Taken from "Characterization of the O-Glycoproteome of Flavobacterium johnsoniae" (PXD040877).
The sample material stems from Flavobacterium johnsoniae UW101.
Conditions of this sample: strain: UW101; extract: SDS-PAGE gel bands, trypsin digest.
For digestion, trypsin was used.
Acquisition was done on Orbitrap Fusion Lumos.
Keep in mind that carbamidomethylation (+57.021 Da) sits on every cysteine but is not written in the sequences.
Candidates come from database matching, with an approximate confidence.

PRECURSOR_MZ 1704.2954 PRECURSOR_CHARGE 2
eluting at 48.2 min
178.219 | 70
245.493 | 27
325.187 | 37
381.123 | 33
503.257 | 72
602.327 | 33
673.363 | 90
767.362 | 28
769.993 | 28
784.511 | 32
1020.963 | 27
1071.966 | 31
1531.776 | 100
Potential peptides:
#1 DNYGCTSYPLNFTITEPEMLTSTVAVNNQK: 60%
Assigned peaks: {"y4": 503.257, "y5": 602.327, "y6": 673.363, "y14": 1531.776, "internal-PLN": 325.187, "internal-YGC": 381.123}